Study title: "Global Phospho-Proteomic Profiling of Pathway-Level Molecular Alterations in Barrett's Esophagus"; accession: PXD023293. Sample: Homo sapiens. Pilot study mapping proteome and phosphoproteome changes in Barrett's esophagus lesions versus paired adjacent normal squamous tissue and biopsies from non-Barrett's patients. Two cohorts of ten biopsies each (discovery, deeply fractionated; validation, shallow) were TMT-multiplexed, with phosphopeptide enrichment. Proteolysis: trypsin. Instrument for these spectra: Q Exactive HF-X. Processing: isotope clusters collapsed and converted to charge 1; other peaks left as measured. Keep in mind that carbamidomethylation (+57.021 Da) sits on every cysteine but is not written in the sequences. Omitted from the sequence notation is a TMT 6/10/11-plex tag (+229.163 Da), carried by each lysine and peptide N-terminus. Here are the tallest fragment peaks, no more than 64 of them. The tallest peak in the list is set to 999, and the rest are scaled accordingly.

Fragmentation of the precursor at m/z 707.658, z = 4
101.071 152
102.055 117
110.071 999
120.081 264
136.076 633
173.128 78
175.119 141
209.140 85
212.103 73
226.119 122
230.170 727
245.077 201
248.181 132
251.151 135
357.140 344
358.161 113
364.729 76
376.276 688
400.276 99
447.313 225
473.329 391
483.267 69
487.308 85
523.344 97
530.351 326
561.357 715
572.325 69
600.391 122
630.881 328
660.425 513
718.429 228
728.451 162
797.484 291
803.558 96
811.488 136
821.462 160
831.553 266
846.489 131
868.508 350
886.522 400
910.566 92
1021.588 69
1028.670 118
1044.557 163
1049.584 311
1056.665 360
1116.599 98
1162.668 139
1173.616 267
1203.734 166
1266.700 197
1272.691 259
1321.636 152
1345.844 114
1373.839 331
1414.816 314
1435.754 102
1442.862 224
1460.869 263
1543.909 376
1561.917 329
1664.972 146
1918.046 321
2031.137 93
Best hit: MKLPQFGISTPGSDLHVNAK
P(correct): 99%
Modified residues: only the fixed ones
Calculated mass: 2826.6035 Da
Explained intensity: 58%
Bond coverage: 13 of 19
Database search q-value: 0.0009
Protein's organism: Homo sapiens
Observed mass: 2826.603 Da
Interpreted peaks:
110.07: imm H
230.17: tag ion
561.36: y3
376.28: y1
660.43: y4
1543.91: b10-H2O
1056.67: b5
357.14: internal PGSD
1373.84: b8
1561.92: b10
630.88: b7^2+
1918.05: b14
797.48: y5
831.55: b3
120.08: imm F
1460.87: b9
447.31: y2
1442.86: b9-H2O
1266.70: y10
1203.73: b6
101.07: imm Q
251.15: internal LH
226.12: internal PQ
1028.67: a5
1345.84: a8
803.56: a3
2031.14: b15
910.57: y6